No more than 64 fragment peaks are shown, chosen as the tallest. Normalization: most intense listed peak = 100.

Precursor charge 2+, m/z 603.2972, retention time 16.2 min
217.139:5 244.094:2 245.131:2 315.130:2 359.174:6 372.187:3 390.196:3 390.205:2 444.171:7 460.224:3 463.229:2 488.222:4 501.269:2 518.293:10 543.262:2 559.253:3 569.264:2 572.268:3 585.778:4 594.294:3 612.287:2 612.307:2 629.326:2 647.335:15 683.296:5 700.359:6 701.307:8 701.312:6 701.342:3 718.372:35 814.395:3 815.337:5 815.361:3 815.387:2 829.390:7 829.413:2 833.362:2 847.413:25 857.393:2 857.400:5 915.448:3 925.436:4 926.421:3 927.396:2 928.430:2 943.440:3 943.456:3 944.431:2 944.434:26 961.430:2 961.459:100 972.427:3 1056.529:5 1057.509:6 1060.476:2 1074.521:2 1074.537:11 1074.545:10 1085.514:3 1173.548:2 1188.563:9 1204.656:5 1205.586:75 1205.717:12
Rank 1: MINEAQ[Deamidated]KENK
Conf.: 0.99
Modifications: deamidation on Q6
Calculated mass: 1204.5758 Da
Intensity explained: 68%
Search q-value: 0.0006
From protein: Glycine zipper 2TM domain-containing protein (D1631_14620, A0A3M7LBG9)
Residues: 221-230
Annotation: 217.139 a(2), 244.094 int NE, 245.131 b(2), 315.130 int NEA, 359.174 b(3), 372.187 y(3)-H2O, 390.196 y(3), 444.171 int NEAQ[Deamidated], 460.224 a(4), 488.222 b(4), 501.269 y(4)-NH3, 518.293 y(4), 559.253 b(5), 594.294 prec-H2O++, 629.326 y(5)-H2O, 647.335 y(5), 700.359 y(6)-H2O, 701.342 y(6)-NH3, 718.372 y(6), 847.413 y(7), 943.440 y(8)-H2O, 944.431 y(8)-NH3, 961.459 y(8), 1056.529 y(9)-H2O, 1057.509 y(9)-NH3, 1074.545 y(9), 1205.586 prec

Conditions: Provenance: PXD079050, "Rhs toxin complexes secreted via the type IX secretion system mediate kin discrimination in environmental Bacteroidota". Organism: Chryseobacterium nematophagum. The protease here was trypsin. Note that the instrument was timsTOF HT.